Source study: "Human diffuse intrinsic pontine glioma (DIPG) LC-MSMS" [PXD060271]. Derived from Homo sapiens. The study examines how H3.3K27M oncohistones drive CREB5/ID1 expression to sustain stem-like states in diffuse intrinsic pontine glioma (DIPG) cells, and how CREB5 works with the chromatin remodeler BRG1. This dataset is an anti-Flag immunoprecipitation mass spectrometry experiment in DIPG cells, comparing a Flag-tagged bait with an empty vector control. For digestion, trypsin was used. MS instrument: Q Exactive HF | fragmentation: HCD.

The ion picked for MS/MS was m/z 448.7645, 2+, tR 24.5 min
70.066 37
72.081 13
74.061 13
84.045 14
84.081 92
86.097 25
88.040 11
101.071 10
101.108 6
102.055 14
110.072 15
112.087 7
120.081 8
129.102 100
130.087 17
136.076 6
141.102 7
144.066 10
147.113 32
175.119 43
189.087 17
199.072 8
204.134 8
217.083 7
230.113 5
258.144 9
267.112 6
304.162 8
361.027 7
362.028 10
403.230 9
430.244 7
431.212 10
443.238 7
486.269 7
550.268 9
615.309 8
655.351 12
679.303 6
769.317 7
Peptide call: KIHELEK (confidence 85%); other (confidence 15%)
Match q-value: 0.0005; Measured neutral mass: 895.514 Da; Order not shown by the fragments: K1-I2, H3-E6
Ion assignments: immonium E-H2O 84.045, immonium K-NH3 84.081, immonium L/I 86.097, a1 101.108, immonium E 102.055, immonium H 110.072, y1-H2O 129.102, y1-NH3 130.087, y1 147.113, y2-H2O 258.144, y5 655.351